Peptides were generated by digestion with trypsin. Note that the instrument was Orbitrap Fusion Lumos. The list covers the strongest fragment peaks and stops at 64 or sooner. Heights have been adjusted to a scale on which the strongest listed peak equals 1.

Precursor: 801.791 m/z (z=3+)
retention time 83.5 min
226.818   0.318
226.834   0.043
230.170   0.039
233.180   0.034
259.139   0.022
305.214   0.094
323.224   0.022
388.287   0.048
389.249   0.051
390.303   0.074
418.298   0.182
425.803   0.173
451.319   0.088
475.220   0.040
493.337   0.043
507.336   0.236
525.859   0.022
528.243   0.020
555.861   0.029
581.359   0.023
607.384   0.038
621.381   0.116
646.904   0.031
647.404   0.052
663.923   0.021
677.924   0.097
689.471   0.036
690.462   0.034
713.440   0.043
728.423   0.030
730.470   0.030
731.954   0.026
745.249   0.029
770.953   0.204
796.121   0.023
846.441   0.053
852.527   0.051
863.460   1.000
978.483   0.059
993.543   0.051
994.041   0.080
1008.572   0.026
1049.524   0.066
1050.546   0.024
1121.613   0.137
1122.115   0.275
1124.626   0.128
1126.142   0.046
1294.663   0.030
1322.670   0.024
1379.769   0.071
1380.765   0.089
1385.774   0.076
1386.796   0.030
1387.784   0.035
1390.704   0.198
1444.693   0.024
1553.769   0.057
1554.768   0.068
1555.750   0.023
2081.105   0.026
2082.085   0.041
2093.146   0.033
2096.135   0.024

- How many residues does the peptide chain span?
  15 residues long.

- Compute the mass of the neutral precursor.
  The expression (m/z − 1.00728) × 3 evaluates to 2402.351 Da.

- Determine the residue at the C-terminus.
  Arginine [R].

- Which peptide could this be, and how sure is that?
  1. [+304.2071]-IK[+304.2071]YPMLADPTFQ[+0.9840]LTR (good)

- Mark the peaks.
  863.460 = y7 | 507.336 = b3++ | 770.953 = b8++ | 1390.704 = y12 | 418.298 = b1 | 425.803 = b2++ | 621.381 = b5++ | 677.924 = b6++ | 305.214 = whole tag | 994.041 = y14++ M+1 | 390.303 = a1 | 1554.768 = y13 M+1 | 1049.524 = y9 | 978.483 = y8 | 1553.769 = y13 | 846.441 = y7-NH3 | 993.543 = y14++ | 389.249 = y3 | 713.440 = b7++ | 475.220 = internal-PTFQ[+0.9840] | 555.861 = b4++ | 796.121 = prec-NH3+++ | 259.139 = y2-NH3

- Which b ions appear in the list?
  b1, b2, b3, b4, b5, b6, b7 and b8.

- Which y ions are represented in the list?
  y3, y7, y8, y9, y12, y13 and y14.

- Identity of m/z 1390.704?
  The signal at m/z 1390.704 is annotated y12: the last 12 residues (PMLADPTFQLTR), charge 1+.